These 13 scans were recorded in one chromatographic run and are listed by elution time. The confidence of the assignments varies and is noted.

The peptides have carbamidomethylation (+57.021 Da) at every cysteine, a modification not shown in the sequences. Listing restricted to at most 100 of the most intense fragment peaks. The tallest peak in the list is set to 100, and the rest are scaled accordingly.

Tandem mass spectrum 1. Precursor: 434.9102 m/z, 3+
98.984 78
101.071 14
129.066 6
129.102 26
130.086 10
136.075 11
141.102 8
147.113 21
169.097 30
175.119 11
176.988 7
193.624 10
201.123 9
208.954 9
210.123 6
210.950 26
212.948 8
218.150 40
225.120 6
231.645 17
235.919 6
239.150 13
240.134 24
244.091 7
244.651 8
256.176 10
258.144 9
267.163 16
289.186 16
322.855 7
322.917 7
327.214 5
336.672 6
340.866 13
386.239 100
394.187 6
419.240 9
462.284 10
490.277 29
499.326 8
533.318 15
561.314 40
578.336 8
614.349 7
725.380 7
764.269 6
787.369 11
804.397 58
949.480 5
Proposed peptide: VRYAAQDIPAAK
Est. probability: 99%
Annotated peaks: 147.11: y1 | 218.15: y2 | 289.19: y3 | 386.24: y4 | 193.62: y4++ | 499.33: y5 | 614.35: y6 | 256.18: b2 | 419.24: b3 | 210.12: b3++ | 490.28: b4 | 561.31: b5 | 804.40: b7 | 129.10: y1-H2O | 130.09: y1-NH3 | 201.12: y2-NH3 | 725.38: y7-NH3 | 239.15: b2-NH3 | 336.67: b6-NH3++ | 787.37: b7-NH3 | 394.19: b7-NH3++ | 462.28: a4 | 533.32: a5 | 141.10: internal PA-CO | 169.10: internal PA | 240.13: internal PAA | 244.09: internal QD | 101.07: Q immonium | 136.08: Y immonium

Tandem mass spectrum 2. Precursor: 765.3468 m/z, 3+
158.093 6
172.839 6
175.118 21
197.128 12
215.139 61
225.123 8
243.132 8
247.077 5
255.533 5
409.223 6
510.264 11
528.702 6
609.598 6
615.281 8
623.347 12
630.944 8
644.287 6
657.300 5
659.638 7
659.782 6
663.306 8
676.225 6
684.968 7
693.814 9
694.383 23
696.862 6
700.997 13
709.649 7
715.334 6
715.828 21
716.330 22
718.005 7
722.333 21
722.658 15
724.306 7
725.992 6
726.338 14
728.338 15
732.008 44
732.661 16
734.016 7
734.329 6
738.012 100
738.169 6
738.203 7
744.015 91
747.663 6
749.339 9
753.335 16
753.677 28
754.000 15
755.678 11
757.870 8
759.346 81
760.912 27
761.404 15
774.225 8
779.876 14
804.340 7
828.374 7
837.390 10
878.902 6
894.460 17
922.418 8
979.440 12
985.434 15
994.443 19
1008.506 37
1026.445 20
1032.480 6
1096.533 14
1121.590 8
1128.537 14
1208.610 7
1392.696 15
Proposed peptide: EIGSSM[Oxidation]DKPSSINEAAITSFR and a calcium ion in place of two protons (+37.947 Da), position not fixed by the fragments
Est. probability: 90%
Annotated peaks: 175.12: y1 | 409.22: y3 | 510.26: y4 | 623.35: y5 | 694.38: y6 | 894.46: y8 | 1008.51: y9 | 1121.59: y10 | 1208.61: y11 | 1392.70: y13 | 696.86: y13++ | 760.91: y14++ | 837.39: y15++ | 1026.45: y19++ | 722.33: y20+++ | 243.13: b2 | 774.23: b7 | 158.09: y1-NH3 | 828.37: y15-H2O++ | 994.44: y19-CH4SO++ | 225.12: b2-H2O | 215.14: a2 | 744.02: precursor-CH4SO+++ | 759.35: precursor-H2O+++

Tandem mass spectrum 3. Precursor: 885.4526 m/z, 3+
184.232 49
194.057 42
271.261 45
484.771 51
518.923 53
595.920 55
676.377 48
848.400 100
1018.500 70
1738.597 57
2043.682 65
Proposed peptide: FDLGALLNLHGESTTDDKGHKVER selected as M+2
Est. probability: 60%
Next best: something else - 40%
Annotated peaks: 484.77: y8++ | 848.40: y15++ | 1018.50: y18++

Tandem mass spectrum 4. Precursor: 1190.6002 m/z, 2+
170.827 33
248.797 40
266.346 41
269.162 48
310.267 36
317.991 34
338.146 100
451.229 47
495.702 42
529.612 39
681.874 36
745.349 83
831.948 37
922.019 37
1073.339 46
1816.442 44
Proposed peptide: EAHLVEGTAAETITPIPYDTHI selected as M+2
Est. probability: 60%
Next best: something else - 40%
Annotated peaks: 269.16: y2 | 745.35: y6 | 338.15: b3 | 451.23: b4

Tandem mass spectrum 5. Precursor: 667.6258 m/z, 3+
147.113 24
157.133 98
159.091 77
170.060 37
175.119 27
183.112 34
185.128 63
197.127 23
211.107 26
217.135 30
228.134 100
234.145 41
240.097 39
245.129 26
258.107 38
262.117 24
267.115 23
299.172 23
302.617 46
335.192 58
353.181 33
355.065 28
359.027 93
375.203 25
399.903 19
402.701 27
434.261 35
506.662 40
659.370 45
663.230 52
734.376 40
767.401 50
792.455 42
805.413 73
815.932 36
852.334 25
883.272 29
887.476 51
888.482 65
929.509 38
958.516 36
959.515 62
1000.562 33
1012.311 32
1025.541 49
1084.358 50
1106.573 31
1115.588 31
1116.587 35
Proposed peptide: AIIQDCEEALANWVTSK with an iron(III) ion in place of three protons (+52.911 Da); the site is not settled
Est. probability: 90%
Annotated peaks: 147.11: y1 | 234.15: y2 | 335.19: y3 | 434.26: y4 | 734.38: y6 | 805.41: y7 | 852.33: y14++ | 185.13: b2 | 883.27: b7 | 1012.31: b8 | 159.09: y3-H2O++ | 157.13: a2 | 299.17: internal LAN

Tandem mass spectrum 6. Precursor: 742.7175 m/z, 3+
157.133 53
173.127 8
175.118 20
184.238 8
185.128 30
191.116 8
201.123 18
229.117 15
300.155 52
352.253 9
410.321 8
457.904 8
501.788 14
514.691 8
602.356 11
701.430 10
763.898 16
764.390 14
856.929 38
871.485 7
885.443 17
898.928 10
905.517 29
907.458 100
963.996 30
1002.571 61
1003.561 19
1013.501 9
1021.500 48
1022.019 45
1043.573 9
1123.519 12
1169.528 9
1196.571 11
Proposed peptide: ALDITGESSLNTPGFVNISLR + a sodium ion in place of a proton (+21.982 Da) (site open)
Est. probability: 90%
Annotated peaks: 175.12: y1 | 602.36: y5 | 701.43: y6 | 905.52: y8 | 1002.57: y9 | 501.79: y9++ | 856.93: y16++ | 907.46: y17++ | 964.00: y18++ | 1021.50: y19++ | 185.13: b2 | 300.16: b3 | 1123.52: b11 | 157.13: a2 | 173.13: internal SL-CO | 201.12: internal SL | 229.12: internal LD

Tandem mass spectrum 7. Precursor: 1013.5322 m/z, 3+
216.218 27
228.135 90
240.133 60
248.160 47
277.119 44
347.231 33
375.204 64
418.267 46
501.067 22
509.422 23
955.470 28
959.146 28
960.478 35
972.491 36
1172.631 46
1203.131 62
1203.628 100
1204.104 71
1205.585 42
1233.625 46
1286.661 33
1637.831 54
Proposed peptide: NLFEKPIEIDSIFEKDEMIDVIAVTK selected as M+2
Est. probability: 90%
Annotated peaks: 248.16: y2 | 347.23: y3 | 418.27: y4 | 1233.63: y11 | 1637.83: y14 | 1203.13: y21++ | 228.14: b2 | 375.20: b3 | 1286.66: b11 | 1204.10: b20++ | 277.12: internal FE | 1203.63: y21++ isotope

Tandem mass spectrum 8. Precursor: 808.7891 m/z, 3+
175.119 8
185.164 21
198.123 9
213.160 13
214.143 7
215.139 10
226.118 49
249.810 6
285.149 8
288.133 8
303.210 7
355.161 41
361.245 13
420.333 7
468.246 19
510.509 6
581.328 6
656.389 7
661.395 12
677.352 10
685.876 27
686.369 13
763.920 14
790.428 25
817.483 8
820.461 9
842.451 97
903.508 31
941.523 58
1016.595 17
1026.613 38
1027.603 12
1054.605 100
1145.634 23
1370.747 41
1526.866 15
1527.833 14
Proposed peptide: R[Methyl]VVTWADVLPQEIIENSVTIK
Est. probability: 70%
Next best: RVVTWAD[Methyl]VLPQEIIENSVTIK - 15%; something else - 15%
Localization is not certain.
Annotated peaks, taking the likeliest candidate: 361.25: y3 | 661.40: y6 | 790.43: y7 | 903.51: y8 | 1016.60: y9 | 1145.63: y10 | 1370.75: y12 | 685.88: y12++ | 656.39: b5 | 842.45: b7 | 941.52: b8 | 1054.61: b9 | 1026.61: a9 | 185.16: internal VL-CO | 198.12: internal PQ-CO | 213.16: internal VL | 215.14: internal TI | 226.12: internal PQ | 288.13: internal TW | 355.16: internal PQE | 468.25: internal LPQE | 581.33: internal PQEII

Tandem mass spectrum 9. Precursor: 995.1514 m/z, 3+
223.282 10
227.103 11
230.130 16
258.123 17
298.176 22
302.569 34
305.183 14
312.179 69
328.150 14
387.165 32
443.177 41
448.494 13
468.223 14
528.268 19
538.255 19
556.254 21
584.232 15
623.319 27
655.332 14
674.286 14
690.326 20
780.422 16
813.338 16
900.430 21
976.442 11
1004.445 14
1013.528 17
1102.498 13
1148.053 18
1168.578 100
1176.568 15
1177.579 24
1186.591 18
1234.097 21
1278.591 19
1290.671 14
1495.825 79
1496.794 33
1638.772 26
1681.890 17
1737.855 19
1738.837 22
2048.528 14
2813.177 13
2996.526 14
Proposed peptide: WAEFGVPETDIVAYDIYLNYPVDHR selected as M+1
Est. probability: 90%
Annotated peaks: 312.18: y2 | 623.32: y5 | 900.43: y7 | 1013.53: y8 | 1176.57: y9 | 1638.77: y13 | 1737.86: y14 | 258.12: b2 | 387.17: b3 | 690.33: b6 | 230.13: a2 | 328.15: internal PET | 443.18: internal PETD | 655.33: internal PETDIV | 1177.58: y9 isotope

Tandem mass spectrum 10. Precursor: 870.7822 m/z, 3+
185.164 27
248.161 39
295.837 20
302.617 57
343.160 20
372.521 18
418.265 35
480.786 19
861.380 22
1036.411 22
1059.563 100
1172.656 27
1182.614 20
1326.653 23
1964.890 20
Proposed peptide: LVSTM[Oxidation]AVDYLAEQIGDQELVGLTK selected as M+1
Est. probability: 55%
Next best: something else - 45%
Annotated peaks: 248.16: y2 | 418.27: y4 | 1059.56: y10 | 1172.66: y11 | 185.16: a2

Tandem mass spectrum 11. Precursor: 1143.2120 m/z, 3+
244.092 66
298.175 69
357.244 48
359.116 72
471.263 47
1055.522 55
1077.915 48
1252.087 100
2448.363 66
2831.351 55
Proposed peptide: DQDPVTGPIPVFGVDM[Oxidation]WEHAYYLQYLNNK selected as M+2
Est. probability: 45%
Next best: DQDPVTGPIPVFGVDMW[Oxidation]EHAYYLQYLNNK selected as M+2 - 10%; something else - 45%
Localization is not certain.
Annotated peaks, taking the likeliest candidate: 1252.09: y20++ | 244.09: b2 | 359.12: b3 | 471.26: y4-NH3 | 298.18: internal PVT

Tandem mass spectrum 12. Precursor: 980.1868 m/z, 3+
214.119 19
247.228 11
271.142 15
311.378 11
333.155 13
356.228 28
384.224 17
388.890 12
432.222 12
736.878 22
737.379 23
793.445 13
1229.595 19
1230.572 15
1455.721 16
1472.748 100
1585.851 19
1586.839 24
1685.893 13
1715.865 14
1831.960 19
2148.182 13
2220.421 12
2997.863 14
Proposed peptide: GGVIGIFFENAFVIPVGESVHTFFQPK selected as M+2
Est. probability: 60%
Next best: something else - 40%
Annotated peaks: 1472.75: y13 | 736.88: y13++ | 1585.85: y14 | 1831.96: y16 | 214.12: b3 | 384.22: b5 | 1455.72: y13-NH3 | 356.23: a5 | 333.16: internal NAF | 432.22: internal NAFV | 737.38: y13++ isotope

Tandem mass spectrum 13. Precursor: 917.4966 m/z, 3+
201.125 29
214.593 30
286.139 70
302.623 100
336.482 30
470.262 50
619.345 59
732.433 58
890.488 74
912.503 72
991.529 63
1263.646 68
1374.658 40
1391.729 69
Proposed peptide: DLGLALTAVQLYVGAGNTTSAITTLER selected as M+2
Est. probability: 80%
Next best: DLGLALTAVQ[Deamidated]LYVGAGNTTSAITTLER selected as M+1 - 10%
Either deamidation, or the instrument picked a heavier isotope.
Annotated peaks, taking the likeliest candidate: 619.35: y5 | 732.43: y6 | 890.49: y8 | 991.53: y9 | 1263.65: y12 | 1391.73: y14 | 286.14: b3 | 470.26: b5 | 201.13: a2

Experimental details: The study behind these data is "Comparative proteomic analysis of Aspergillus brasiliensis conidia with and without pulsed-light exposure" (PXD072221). Species of origin: Aspergillus brasiliensis CBS 101740. Shotgun proteomics compared Aspergillus brasiliensis conidia exposed to a high-fluence pulsed-light treatment (xenon lamp) with untreated conidia, to assess molecular alterations such as oxidative damage. Four biological replicates per condition, label-free. Proteins briefly migrated in SDS-PAGE, excised as a single band, cysteines alkylated, trypsin digested; label-free LC-MS/MS on a Q Exactive HF. Conditions of this sample: strain: CBS 101740; material: conidia; treatment: pulsed light; dose: 1.24 J/cm2. The peptides come from proteins digested with trypsin. Data were collected on Q Exactive HF.